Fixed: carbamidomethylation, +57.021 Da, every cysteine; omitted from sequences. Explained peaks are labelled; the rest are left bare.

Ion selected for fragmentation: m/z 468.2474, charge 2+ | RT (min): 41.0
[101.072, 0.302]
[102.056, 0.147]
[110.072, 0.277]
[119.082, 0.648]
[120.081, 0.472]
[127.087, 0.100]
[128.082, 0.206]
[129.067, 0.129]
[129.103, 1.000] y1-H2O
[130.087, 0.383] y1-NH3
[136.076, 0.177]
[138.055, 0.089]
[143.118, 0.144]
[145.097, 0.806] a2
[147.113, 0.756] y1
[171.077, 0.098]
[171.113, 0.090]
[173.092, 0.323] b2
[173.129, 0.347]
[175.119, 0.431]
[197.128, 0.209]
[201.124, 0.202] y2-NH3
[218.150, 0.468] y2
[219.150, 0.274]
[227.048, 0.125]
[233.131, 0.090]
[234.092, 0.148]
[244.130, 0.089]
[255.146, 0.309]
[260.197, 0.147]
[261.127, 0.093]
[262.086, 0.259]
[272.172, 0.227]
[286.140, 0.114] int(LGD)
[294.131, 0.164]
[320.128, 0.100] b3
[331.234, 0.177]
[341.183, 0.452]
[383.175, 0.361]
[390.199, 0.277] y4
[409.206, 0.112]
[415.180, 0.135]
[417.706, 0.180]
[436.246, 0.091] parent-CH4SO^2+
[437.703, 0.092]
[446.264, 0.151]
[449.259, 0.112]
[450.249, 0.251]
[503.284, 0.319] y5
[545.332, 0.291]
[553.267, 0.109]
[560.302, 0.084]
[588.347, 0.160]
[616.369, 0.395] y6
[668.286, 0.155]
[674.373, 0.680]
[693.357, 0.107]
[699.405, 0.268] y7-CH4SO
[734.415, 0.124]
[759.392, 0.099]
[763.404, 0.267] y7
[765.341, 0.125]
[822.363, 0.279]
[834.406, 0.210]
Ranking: {"TAM(+15.99)LLGDAK": "99%"}
Modifications: oxidation on M3
Chemical formula: C39H70N10O14S
Monoisotopic mass: 934.4794 Da
Matched intensity: 36%
Cleavages seen: 6 of 8
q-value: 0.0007
Protein: NAD(P) transhydrogenase, mitochondrial (NNT, Q13423)
Order taken from the database: T1-A2, G6-D7

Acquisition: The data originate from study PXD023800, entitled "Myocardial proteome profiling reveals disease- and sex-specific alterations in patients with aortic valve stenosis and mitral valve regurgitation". Organism: Homo sapiens. Experimental condition: run type: pooled QC; method: Q Exactive HF-X, label-free data-dependent acquisition, unfractionated. The digesting enzyme was trypsin. The technique used to fragment the peptides was HCD.